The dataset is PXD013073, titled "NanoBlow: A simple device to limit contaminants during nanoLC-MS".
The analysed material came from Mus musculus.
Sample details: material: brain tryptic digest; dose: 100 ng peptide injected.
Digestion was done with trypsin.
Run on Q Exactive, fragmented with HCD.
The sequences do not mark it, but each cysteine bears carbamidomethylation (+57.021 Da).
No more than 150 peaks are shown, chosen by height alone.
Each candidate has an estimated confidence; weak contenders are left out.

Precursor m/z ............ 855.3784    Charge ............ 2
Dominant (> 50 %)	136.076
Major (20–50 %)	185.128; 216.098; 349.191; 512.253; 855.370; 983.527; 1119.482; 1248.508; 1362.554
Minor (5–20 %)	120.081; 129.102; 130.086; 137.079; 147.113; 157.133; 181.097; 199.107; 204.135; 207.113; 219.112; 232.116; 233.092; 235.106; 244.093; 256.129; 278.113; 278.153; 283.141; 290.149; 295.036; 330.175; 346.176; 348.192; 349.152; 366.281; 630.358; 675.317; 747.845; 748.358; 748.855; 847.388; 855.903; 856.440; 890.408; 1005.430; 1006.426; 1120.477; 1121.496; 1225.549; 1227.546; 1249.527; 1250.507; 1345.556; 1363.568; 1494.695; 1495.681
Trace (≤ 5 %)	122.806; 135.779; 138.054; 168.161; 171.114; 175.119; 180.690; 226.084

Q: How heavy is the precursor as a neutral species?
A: The expression (m/z − 1.00728) × 2 evaluates to 1708.742 Da.

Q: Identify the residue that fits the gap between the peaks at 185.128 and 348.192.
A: The gap amounts to 163.064; the matching residue is tyrosine (Y) at residue mass 163.063.

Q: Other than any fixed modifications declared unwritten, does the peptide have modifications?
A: No, nothing to report.

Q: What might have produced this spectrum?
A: LAYNENDNTYYAMK (very high, 99%)

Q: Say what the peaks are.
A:
136.076 imm(Y)
512.253 y(4)+
216.098 int NT
185.128 b(2)+
1362.554 y(11)+
349.191 y(3)+
1119.482 y(9)+
244.093 int NE
890.408 y(7)+
1363.568 y(11)+ isotope
157.133 a(2)+
1120.477 y(9)+ isotope
147.113 y(1)+
1005.430 y(8)+
278.153 y(2)+
278.113 int YN
130.086 y(1)-NH3+
137.079 imm(Y) isotope
207.113 int AY-CO
1006.426 y(8)+ isotope
675.317 y(5)+
235.106 int AY
129.102 y(1)-H2O+
348.192 b(3)+
349.152 int AYN
226.084 int NE-H2O

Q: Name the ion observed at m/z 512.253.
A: The ion at m/z 512.253 is y(4)+, corresponding to the last 4 residues (YAMK), charge 1+.

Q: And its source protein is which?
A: Calcium/calmodulin-dependent protein kinase kinase 2 (Camkk2, Q8C078), residues 181 to 194.

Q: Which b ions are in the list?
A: b2 and b3.